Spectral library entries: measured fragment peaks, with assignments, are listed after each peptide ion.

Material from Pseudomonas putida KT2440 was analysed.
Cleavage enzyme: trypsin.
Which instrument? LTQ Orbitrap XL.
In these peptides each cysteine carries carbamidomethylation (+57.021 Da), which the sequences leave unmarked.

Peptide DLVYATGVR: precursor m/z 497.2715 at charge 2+
- m/z 70.066 (I 7)
- m/z 72.081 (I 64) imm V
- m/z 74.061 (I 3) imm T
- m/z 84.081 (I 16)
- m/z 86.097 (I 39) imm L/I
- m/z 92.017 (I 6)
- m/z 110.071 (I 2)
- m/z 120.081 (I 12)
- m/z 129.102 (I 37)
- m/z 136.076 (I 12) imm Y
- m/z 147.112 (I 9)
- m/z 173.128 (I 73)
- m/z 175.119 (I 9) y1
- m/z 201.123 (I 100) a2
- m/z 204.134 (I 14)
- m/z 229.118 (I 79) b2
- m/z 235.144 (I 6)
- m/z 328.186 (I 10) b3
- m/z 390.213 (I 5)
- m/z 432.255 (I 10) y4
- m/z 503.294 (I 34) y5
- m/z 644.331 (I 10)
- m/z 666.355 (I 79) y6
- m/z 765.422 (I 33) y7
ID confidence: 99%

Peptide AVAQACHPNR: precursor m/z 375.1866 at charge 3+
- m/z 84.082 (I 16)
- m/z 89.072 (I 13)
- m/z 110.072 (I 14) imm H
- m/z 129.103 (I 11)
- m/z 136.076 (I 19)
- m/z 143.118 (I 100) a2
- m/z 171.113 (I 17) b2
- m/z 175.119 (I 37) y1
- m/z 183.076 (I 7)
- m/z 194.625 (I 22)
- m/z 200.103 (I 22) internal AQ
- m/z 274.815 (I 14)
- m/z 359.067 (I 12)
- m/z 366.691 (I 6)
- m/z 377.673 (I 11) y6^2+
- m/z 386.216 (I 34) y3
- m/z 432.697 (I 7)
- m/z 433.193 (I 14) y7-NH3^2+
- m/z 477.222 (I 34) y8^2+
- m/z 523.276 (I 6) y4
- m/z 683.308 (I 7) y5
- m/z 754.345 (I 29) y6
ID confidence: 99%